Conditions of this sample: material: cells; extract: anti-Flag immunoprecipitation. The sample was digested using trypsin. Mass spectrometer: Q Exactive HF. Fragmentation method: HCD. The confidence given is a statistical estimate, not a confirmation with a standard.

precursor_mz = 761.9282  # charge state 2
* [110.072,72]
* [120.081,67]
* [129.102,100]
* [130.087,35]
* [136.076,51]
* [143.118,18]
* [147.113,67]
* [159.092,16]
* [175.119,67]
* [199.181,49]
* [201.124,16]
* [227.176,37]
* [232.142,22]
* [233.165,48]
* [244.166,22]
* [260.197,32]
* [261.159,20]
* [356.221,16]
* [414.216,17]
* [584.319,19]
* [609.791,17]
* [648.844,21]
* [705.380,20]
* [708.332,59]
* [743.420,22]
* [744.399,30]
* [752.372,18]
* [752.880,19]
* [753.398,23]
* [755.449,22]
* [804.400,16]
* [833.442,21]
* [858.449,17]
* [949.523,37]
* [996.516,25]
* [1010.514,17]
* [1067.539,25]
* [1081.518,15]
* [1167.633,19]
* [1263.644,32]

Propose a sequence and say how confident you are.
LLEAFH(cam)NQGPVIK
How sure: strong, 90%

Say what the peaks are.
m/z 129.102: y1-H2O+
m/z 110.072: imm(H)
m/z 147.113: y1+
m/z 120.081: imm(F)
m/z 199.181: a2+
m/z 949.523: y8+
m/z 227.176: b2+
m/z 130.087: y1-NH3+
m/z 260.197: y2+
m/z 1263.644: b11+
m/z 1067.539: b9+
m/z 753.398: p-NH3++
m/z 755.449: y7+
m/z 648.844: y11++
m/z 705.380: y12++
m/z 1167.633: y10+
m/z 584.319: y10++
m/z 1010.514: b8+
m/z 356.221: b3+